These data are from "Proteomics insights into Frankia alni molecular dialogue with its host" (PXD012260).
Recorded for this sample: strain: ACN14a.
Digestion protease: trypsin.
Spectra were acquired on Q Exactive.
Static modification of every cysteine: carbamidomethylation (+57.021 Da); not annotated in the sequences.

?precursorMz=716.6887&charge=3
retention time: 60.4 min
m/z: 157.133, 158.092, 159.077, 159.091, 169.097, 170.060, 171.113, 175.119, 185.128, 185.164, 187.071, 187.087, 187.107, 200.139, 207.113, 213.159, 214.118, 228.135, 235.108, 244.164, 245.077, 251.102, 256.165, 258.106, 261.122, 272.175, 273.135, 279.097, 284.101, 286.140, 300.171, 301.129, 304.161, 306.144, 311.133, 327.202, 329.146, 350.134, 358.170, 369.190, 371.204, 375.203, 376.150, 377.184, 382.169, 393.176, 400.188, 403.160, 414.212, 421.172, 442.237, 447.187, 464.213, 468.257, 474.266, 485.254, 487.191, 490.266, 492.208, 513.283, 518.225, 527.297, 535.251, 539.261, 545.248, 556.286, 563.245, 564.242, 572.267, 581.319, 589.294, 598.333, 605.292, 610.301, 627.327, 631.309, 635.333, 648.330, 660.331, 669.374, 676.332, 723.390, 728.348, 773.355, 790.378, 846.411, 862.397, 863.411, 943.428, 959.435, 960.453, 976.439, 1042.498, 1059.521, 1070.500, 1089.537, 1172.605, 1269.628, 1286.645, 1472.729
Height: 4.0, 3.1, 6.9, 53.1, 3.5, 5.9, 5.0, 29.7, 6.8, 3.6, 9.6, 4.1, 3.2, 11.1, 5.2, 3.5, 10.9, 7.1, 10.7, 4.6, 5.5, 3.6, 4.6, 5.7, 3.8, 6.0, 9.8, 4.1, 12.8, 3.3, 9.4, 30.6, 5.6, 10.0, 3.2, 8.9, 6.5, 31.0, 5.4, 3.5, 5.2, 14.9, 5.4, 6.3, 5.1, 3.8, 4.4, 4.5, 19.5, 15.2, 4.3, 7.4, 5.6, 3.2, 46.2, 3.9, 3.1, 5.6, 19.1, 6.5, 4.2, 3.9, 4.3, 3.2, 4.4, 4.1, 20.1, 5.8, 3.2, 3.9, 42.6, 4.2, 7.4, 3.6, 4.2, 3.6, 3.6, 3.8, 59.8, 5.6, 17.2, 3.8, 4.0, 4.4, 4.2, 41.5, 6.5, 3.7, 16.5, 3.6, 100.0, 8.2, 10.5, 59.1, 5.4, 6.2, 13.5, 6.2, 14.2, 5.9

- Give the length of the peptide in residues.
  The peptide is 19 residues long.

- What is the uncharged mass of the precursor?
  2147.044 Da, where the mass equals 3 times (m/z − 1.00728).

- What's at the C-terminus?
  The residue is arginine (R).

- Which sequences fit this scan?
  {"ADYAAALWNIVNWADVAER": "very high"}

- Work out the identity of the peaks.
  y8 = 960.453, y6 = 660.331, y9 = 1059.521, immonium W = 159.091, y4 = 474.266, y5 = 589.294, y7 = 846.411, b3 = 350.134, internal WN = 301.129, y1 = 175.119, b6 = 563.245, internal LWN = 414.212, b5 = 492.208, b7 = 676.332, y8-NH3 = 943.428, b4 = 421.172, y11 = 1286.645, y10 = 1172.605, internal NI-CO = 200.139, internal VN = 214.118, internal YA = 235.108, y9-NH3 = 1042.498, internal YAA = 306.144, internal WN-CO = 273.135, b2 = 187.071, internal LW = 300.171, internal NIV = 327.202, internal NI = 228.135, a2 = 159.077, internal AL = 185.128, internal WNIV = 513.283, internal YAAA = 377.184, y11-NH3 = 1269.628, b10 = 1089.537, internal LW-CO = 272.175, y12 = 1472.729, y2 = 304.161, a5 = 464.213, y3-NH3 = 358.170, internal YA-CO = 207.113, internal VA = 171.113, internal AAL = 256.165, b4-H2O = 403.160, a6 = 535.251, internal DY = 279.097, y12-NH3^2 = 728.348, internal AL-CO = 157.133, internal LWNI = 527.297, a4 = 393.176, a7 = 648.330, internal IV-CO = 185.164, internal DY-CO = 251.102, internal IV = 213.159, internal ADV = 286.140, y5-NH3 = 572.267, internal NWAD = 487.191, y1-NH3 = 158.092

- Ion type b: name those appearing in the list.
  b2, b3, b4, b5, b6, b7 and b10.

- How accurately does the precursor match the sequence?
  theoretical_mz=716.6885; error=+0.3 ppm.

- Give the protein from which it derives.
  Superoxide dismutase (sodF, Q0RHP6), residues 190 to 208 (not unique: other genes encoding it, 1).